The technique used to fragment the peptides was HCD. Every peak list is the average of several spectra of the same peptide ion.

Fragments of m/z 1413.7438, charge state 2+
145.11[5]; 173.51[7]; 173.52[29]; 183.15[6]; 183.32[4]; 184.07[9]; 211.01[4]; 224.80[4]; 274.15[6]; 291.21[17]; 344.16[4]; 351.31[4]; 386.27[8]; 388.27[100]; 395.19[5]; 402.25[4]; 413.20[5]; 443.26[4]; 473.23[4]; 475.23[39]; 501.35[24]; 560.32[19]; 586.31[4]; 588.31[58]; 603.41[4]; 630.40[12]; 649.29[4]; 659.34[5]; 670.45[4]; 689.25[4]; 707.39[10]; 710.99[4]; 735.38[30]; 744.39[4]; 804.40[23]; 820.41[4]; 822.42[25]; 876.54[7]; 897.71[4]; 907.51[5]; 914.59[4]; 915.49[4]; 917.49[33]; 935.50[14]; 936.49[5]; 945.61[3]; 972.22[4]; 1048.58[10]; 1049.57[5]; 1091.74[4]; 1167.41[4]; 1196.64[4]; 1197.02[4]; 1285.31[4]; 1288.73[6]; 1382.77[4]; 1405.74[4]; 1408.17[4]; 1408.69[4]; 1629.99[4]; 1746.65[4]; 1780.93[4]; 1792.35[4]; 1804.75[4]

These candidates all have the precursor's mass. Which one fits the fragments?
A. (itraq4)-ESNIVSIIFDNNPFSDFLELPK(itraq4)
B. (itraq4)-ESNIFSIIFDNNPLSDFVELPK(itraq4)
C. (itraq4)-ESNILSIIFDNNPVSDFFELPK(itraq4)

(itraq4)-ESNIFSIIFDNNPLSDFVELPK(itraq4), listed as B.

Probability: 0.99
Ion assignments: cleaved tag = 145.11; b1 = 274.15; y1 = 291.21; y2 = 388.27; internal-PLSD = 413.20; b3 = 475.23; y3 = 501.35; a4 = 560.32; b4 = 588.31; y4 = 630.40; internal-PLSDFV = 659.34; a5 = 707.39; b5 = 735.38; b6-H2O = 804.40; b6 = 822.42; y6 = 876.54; a7 = 907.51; b7-H2O = 917.49; b7 = 935.50; b7 13C = 936.49; b8 = 1048.58; y10 = 1288.73